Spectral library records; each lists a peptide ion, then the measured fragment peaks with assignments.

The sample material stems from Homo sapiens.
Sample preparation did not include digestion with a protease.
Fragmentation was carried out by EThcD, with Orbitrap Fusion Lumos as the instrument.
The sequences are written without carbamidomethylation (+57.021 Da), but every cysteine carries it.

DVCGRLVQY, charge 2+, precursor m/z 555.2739
• 136.075 = 10.1 (immonium Y)
• 165.055 = 7.0
• 178.278 = 21.9
• 182.081 = 7.8 (y1)
• 187.108 = 20.0 (a2)
• 388.257 = 14.4
• 516.316 = 32.6
• 585.386 = 8.3
• 604.276 = 6.8 (c5-H)
• 605.283 = 43.1 (c5)
• 619.322 = 8.2
• 629.398 = 10.4
• 662.372 = 15.9 (z5)
• 663.385 = 23.8 (z5+H)
• 718.371 = 21.0 (c6)
• 720.399 = 8.7
• 727.461 = 11.5
• 735.421 = 10.6 (y6)
• 738.364 = 6.9
• 789.424 = 39.6
• 815.505 = 17.8
• 817.434 = 20.6 (c7)
• 850.446 = 7.6
• 888.491 = 6.5
• 895.448 = 19.5 (y7)
• 934.497 = 8.5
• 944.546 = 45.2
• 945.505 = 100.0 (c8)
• 959.544 = 15.5
• 960.529 = 11.9
• 1003.533 = 15.7
• 1004.519 = 10.3
• 1007.519 = 7.2
• 1033.564 = 19.8
• 1034.557 = 21.9
• 1035.523 = 12.8
• 1037.500 = 6.8
• 1048.563 = 9.5
• 1049.537 = 16.2
• 1050.521 = 18.0
Estimated probability: 0.99

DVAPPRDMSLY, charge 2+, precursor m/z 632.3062
• 148.190 = 6.2
• 165.055 = 6.0
• 178.275 = 21.9
• 182.081 = 9.3 (y1)
• 187.108 = 27.3 (a2)
• 215.103 = 15.2 (b2)
• 347.097 = 12.0
• 609.367 = 12.6
• 652.366 = 55.8 (c6-H)
• 724.372 = 6.8
• 767.396 = 4.6 (c7-H)
• 768.401 = 45.5 (c7)
• 769.390 = 15.1
• 855.438 = 7.0
• 879.406 = 6.4
• 881.418 = 17.7 (y7)
• 884.444 = 4.4
• 898.430 = 5.8 (c8-H)
• 899.442 = 21.2 (c8)
• 933.478 = 7.0
• 978.475 = 42.9 (y8)
• 986.473 = 58.9 (c9)
• 1033.491 = 13.0 (z9)
• 1049.520 = 13.1
• 1054.545 = 4.8
• 1082.532 = 5.5 (b10)
• 1097.555 = 4.5
• 1098.541 = 4.7
• 1099.559 = 100.0 (c10)
• 1141.544 = 4.9
• 1142.562 = 6.5
• 1143.612 = 4.3
• 1160.586 = 5.1
• 1173.570 = 11.4
• 1185.599 = 8.1
• 1186.587 = 15.7
• 1191.533 = 4.6
• 1202.602 = 6.3
• 1203.601 = 39.2
• 1204.593 = 41.7
Estimated probability: 0.99

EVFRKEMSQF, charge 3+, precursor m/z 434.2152
• 120.081 = 42.2 (immonium F)
• 136.076 = 23.6
• 148.187 = 20.0
• 148.203 = 18.6
• 151.043 = 13.9
• 166.088 = 15.4 (y1)
• 178.282 = 14.1
• 183.115 = 17.4
• 201.125 = 32.1 (a2)
• 208.954 = 24.8
• 210.951 = 45.4
• 212.949 = 15.9
• 216.101 = 18.4
• 217.126 = 22.0
• 218.130 = 37.3
• 220.136 = 17.9
• 294.149 = 13.5 (y2)
• 346.020 = 20.8
• 362.028 = 32.3
• 363.025 = 28.4
• 364.026 = 56.4
• 375.125 = 16.5
• 414.075 = 18.5
• 414.207 = 21.8
• 416.216 = 39.1
• 416.263 = 27.3
• 467.230 = 15.7
• 512.771 = 15.9 (c8(2+))
• 549.316 = 54.0 (c4)
• 576.798 = 33.7 (c9(2+))
• 613.310 = 100.0
• 677.414 = 60.1 (c5)
• 694.335 = 18.7
• 806.456 = 46.0 (c6)
• 867.450 = 16.6
• 868.555 = 42.6
• 909.448 = 38.7 (z7)
• 937.494 = 37.0 (c7)
• 1008.526 = 18.3
• 1024.537 = 19.7 (c8)
Estimated probability: 0.99

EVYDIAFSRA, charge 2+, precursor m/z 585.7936
• 136.076 = 17.4 (immonium Y)
• 178.277 = 9.3
• 183.113 = 9.0
• 186.148 = 10.4
• 201.124 = 30.6 (a2)
• 229.119 = 8.8 (b2)
• 230.138 = 53.4 (z2)
• 231.146 = 27.6 (z2+H)
• 246.157 = 10.7 (y2)
• 279.098 = 11.0 (int YD)
• 316.164 = 24.2 (y3-NH3)
• 318.178 = 43.4 (z3+H)
• 333.189 = 11.0 (y3)
• 376.263 = 7.6
• 404.233 = 7.1
• 464.239 = 45.9 (z4)
• 480.260 = 25.8 (y4)
• 535.276 = 68.8 (z5)
• 551.296 = 28.7 (y5)
• 619.322 = 26.0
• 648.361 = 54.0 (z6)
• 664.380 = 37.4 (y6)
• 700.363 = 9.5
• 716.376 = 12.4
• 719.398 = 28.8
• 763.388 = 46.0 (z7)
• 779.404 = 29.4 (y7)
• 793.422 = 6.4
• 925.474 = 13.1
• 926.453 = 10.8 (z8)
• 942.469 = 34.4 (y8)
• 1006.546 = 6.8
• 1021.555 = 11.2
• 1025.524 = 6.8 (z9)
• 1038.562 = 24.4
• 1054.535 = 8.6
• 1095.552 = 74.5
• 1098.559 = 100.0 (c9)
• 1110.573 = 19.4
• 1111.576 = 22.7
Estimated probability: 0.99